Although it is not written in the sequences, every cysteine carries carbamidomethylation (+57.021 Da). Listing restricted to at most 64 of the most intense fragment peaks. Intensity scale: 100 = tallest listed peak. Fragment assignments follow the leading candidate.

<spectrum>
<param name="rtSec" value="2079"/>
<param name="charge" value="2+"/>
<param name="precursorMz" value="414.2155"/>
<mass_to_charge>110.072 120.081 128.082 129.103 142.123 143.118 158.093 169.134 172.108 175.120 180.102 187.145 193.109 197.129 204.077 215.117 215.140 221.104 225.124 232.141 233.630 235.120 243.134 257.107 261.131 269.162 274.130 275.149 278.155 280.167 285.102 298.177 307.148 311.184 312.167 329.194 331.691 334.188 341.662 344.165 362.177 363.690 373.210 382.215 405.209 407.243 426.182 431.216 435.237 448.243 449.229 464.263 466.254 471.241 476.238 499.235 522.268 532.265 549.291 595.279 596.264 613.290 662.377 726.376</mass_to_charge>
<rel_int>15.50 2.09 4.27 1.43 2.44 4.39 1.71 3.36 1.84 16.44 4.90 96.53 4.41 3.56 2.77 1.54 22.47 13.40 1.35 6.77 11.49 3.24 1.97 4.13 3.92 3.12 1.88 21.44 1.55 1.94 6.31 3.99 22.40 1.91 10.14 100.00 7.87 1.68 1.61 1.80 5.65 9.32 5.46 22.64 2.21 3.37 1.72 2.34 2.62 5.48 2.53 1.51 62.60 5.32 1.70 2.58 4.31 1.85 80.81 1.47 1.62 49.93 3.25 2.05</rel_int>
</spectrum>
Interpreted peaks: Imm-H (110.07); y1-NH3+ (158.09); y1+ (175.12); a2+ (187.15); b2-H2O+ (197.13); y2-NH3+ (215.12); b2+ (215.14); y2+ (232.14); y4++ (233.63); int. HP (235.12); int. M(ox)H-CO (257.11); y5-CH4SO++ (275.15); int. M(ox)H (285.10); b3-CH4SO+ (298.18); y5++ (307.15); y3-H2O+ (311.18); y3-NH3+ (312.17); y3+ (329.19); y6-CH4SO++ (331.69); b3-H2O+ (344.17); b3+ (362.18); y6++ (363.69); prec-CH4SO++ (382.22); prec-H2O++ (405.21); b4-CH4SO+ (435.24); y4-H2O+ (448.24); y4-NH3+ (449.23); y4+ (466.25); a4+ (471.24); b4+ (499.24); y5-CH4SO+ (549.29); y5-NH3+ (596.26); y5+ (613.29); y6-CH4SO+ (662.38); y6+ (726.38)
Peptide matches:
* TLM(ox)HPGR [0.99]
Calculated monoisotopic mass: 826.4120 Da | Precursor error: +5.4 ppm | Explained intensity: 88% | Bond coverage: 6 of 6 | From protein: Procollagen-lysine,2-oxoglutarate 5-dioxygenase 1 (PLOD1, Q02809) | Protein positions: 697-703 | Taxon: Homo sapiens | Order not fixed by the main ion series: none

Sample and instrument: The sample was prepared from Homo sapiens. Tandem mass spectra were obtained by HCD.